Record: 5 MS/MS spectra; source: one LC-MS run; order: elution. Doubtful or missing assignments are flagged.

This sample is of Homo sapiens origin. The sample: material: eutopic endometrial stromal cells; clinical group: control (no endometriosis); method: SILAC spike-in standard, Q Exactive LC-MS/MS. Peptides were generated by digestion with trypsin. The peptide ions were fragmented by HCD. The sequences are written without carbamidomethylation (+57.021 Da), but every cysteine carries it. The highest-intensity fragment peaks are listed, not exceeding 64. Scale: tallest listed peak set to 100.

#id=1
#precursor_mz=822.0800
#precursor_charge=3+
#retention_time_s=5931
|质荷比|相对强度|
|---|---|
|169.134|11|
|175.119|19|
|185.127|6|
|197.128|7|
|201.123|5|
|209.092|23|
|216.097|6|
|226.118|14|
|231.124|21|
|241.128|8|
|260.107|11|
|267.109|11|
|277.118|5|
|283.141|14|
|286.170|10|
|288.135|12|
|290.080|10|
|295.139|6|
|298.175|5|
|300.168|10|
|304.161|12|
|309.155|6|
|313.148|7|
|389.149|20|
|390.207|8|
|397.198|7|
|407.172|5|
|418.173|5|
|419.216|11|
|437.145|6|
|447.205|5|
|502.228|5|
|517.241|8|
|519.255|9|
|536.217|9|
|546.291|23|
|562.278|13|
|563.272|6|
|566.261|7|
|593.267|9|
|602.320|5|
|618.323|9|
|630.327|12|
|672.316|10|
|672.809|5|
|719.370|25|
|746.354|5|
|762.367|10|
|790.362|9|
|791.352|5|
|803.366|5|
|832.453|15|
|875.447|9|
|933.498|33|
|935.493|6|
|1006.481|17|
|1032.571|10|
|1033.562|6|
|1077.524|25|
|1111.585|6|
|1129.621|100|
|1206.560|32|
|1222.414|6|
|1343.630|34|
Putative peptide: KCEVLCSQSNKPVTLTVEQSR as its M+1 isotope
Conf.: 40%
Runners-up: KCEVLCSQSN(+0.98)KPVTLTVEQSR (confidence 30%); KCEVLCSQ(+0.98)SNKPVTLTVEQSR (confidence 20%)
Organism: Homo sapiens
Assigned peaks (first sequence): 175.119 y1 | 298.175 int. PVT | 389.149 int. CEV | 390.207 y3 | 418.173 b3 | 502.228 y4-NH3 | 517.241 b4 | 519.255 y4 | 618.323 y5 | 630.327 b5 | 719.370 y6 | 762.367 a6 | 790.362 b6 | 832.453 y7 | 933.498 y8 | 1032.571 y9 | 1129.621 y10

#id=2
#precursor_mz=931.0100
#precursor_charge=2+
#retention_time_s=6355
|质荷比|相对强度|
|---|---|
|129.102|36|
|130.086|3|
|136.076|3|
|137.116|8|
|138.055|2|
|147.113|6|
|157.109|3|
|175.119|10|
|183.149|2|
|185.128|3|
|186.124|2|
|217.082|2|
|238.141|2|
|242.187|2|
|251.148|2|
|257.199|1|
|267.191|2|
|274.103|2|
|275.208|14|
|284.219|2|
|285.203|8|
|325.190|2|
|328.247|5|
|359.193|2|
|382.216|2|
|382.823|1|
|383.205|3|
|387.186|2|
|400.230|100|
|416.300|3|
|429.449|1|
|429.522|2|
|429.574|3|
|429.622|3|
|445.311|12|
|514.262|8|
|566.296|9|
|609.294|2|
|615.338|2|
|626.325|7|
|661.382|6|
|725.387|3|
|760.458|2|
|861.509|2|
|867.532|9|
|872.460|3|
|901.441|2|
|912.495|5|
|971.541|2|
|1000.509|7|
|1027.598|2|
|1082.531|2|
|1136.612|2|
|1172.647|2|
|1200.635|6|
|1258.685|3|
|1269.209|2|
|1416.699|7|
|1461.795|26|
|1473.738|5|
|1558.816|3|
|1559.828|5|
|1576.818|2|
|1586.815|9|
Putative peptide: RKDPEVFQTVSEGLKK
Conf.: 99%
Runners-up: -
PTMs: none
Chemical formula: C82H137N23O26
Calculated monoisotopic mass: 1860.0105 Da
Mass error: -2.7 ppm
Intensity explained: 74%
Organism: Homo sapiens
Assigned peaks: 129.102 y1-H2O | 130.086 y1-NH3 | 147.113 y1 | 217.082 int. SE | 242.187 int. LK | 257.199 y2-H2O | 267.191 b2-H2O | 274.103 int. SEG | 275.208 y2 | 285.203 b2 | 382.216 b3-H2O | 383.205 b3-NH3 | 387.186 int. SEGL | 400.230 b3 | 445.311 y4 | 609.294 b5-NH3 | 626.325 b5 | 661.382 y6 | 725.387 b6 | 760.458 y7 | 861.509 y8 | 872.460 b7 | 971.541 y9-H2O | 1000.509 b8 | 1136.612 y10 | 1172.647 a10 | 1200.635 b10 | 1416.699 b12 | 1461.795 y13 | 1473.738 b13 | 1558.816 y14-H2O | 1559.828 y14-H2O isotope | 1576.818 y14 | 1586.815 b14

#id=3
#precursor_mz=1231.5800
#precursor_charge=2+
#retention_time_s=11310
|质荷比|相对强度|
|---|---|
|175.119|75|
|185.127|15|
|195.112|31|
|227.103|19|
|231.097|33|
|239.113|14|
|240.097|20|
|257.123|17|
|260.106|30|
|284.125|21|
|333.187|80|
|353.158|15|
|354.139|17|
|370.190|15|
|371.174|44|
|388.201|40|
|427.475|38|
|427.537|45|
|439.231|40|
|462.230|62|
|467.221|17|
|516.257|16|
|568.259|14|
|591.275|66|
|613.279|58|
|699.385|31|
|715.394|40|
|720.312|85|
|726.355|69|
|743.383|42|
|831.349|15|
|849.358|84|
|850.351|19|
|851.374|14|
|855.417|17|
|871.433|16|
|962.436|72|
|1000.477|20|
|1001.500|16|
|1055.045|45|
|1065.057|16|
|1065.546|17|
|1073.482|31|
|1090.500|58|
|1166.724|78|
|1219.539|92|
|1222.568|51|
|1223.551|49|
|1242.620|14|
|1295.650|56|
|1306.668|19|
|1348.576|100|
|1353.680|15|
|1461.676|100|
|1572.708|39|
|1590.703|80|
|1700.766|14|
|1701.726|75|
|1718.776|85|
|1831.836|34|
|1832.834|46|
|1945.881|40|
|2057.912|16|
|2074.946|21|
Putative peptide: KMQQNIQELEEQLEEEESAR as its M+1 isotope
Conf.: 90%
Runners-up: -
PTMs: none
Chemical formula: C100H165N29O41S
Calculated monoisotopic mass: 2460.1438 Da
Intensity explained: 71%
Organism: Homo sapiens
Assigned peaks: 175.119 y1 | 257.123 int. QQ | 260.106 int. MQ | 333.187 y3 | 370.190 b3-H2O | 371.174 b3-NH3 | 388.201 b3 | 462.230 y4 | 516.257 b4 | 591.275 y5 | 613.279 b5-NH3 | 715.394 a6 | 720.312 y6 | 726.355 b6-NH3 | 743.383 b6 | 831.349 y7-H2O | 849.358 y7 | 851.374 y14-NH3++ | 871.433 b7 | 962.436 y8 | 1000.477 b8 | 1073.482 y9-NH3 | 1090.500 y9 | 1219.539 y10 | 1222.568 precursor-NH3++ | 1242.620 b10 | 1348.576 y11 | 1461.676 y12 | 1572.708 y13-H2O | 1590.703 y13 | 1700.766 y14-H2O | 1701.726 y14-NH3 | 1718.776 y14 | 1831.836 y15 | 1832.834 y15 isotope | 1945.881 y16

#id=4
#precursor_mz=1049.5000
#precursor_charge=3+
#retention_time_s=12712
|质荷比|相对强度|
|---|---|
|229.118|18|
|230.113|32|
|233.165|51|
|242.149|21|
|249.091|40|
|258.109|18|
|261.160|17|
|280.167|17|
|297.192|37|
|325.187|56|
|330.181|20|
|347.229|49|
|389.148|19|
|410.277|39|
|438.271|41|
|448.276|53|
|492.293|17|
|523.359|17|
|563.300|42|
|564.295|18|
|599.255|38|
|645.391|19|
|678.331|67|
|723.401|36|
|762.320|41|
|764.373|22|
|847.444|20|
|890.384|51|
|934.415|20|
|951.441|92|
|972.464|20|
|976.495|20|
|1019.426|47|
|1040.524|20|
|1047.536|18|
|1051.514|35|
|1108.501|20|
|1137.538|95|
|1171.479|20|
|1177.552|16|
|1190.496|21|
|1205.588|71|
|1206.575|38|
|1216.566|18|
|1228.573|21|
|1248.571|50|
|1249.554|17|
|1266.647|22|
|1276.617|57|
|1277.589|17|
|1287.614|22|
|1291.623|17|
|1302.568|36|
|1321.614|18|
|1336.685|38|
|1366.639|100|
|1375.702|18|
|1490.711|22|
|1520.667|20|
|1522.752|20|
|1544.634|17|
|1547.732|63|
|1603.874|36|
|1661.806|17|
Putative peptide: GQFHEYQESTIGAAFLTQSVCLDDTTVK as its M+1 isotope
Conf.: 90%
Runners-up: -
PTMs: only the fixed ones
Chemical formula: C137H209N35O48S
Calculated monoisotopic mass: 3144.4710 Da
Intensity explained: 40%
Organism: Homo sapiens
Assigned peaks: 242.149 int. IGA | 347.229 y3 | 389.148 int. CLD | 448.276 y4 | 563.300 y5 | 599.255 b5 | 678.331 y6 | 762.320 b6 | 890.384 b7 | 934.415 y8-NH3 | 951.441 y8 | 1019.426 b8 | 1137.538 y10 | 1190.496 b10-NH3 | 1248.571 y11-NH3 | 1302.568 b11-H2O | 1366.639 y12

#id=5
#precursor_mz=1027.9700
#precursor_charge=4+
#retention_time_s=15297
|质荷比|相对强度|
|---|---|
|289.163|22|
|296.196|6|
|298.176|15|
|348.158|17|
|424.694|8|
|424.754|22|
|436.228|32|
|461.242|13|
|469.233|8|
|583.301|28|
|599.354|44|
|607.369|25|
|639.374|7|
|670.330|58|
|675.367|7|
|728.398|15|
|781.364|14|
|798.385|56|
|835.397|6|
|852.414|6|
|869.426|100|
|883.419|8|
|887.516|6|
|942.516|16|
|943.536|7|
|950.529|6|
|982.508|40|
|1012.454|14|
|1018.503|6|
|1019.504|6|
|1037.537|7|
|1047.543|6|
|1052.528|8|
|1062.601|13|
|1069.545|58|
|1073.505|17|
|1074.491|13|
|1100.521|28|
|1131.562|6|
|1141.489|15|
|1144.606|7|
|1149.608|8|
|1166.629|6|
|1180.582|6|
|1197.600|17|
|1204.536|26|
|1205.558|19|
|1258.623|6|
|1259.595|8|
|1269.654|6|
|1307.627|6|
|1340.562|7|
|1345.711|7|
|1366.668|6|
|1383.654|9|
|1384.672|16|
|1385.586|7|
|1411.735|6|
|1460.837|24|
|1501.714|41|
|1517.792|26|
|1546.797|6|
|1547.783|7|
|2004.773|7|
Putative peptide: LPREEEEEEEDDDEEEKAPVTLLDAQSLAQSFFNR as its M+1 isotope
Conf.: 90%
Runners-up: -
PTMs: none
Chemical formula: C174H267N45O70
Calculated monoisotopic mass: 4106.8716 Da
Intensity explained: 48%
Organism: Homo sapiens
Assigned peaks: 289.163 y2 | 298.176 int. PVT | 436.228 y3 | 583.301 y4 | 639.374 int. PVTLLD | 670.330 y5 | 781.364 y6-NH3 | 798.385 y6 | 852.414 y7-NH3 | 869.426 y7 | 883.419 b7 | 982.508 y8 | 1012.454 b8 | 1052.528 y9-NH3 | 1069.545 y9 | 1141.489 b9 | 1180.582 y10-NH3 | 1197.600 y10 | 1383.654 y12 | 1385.586 b11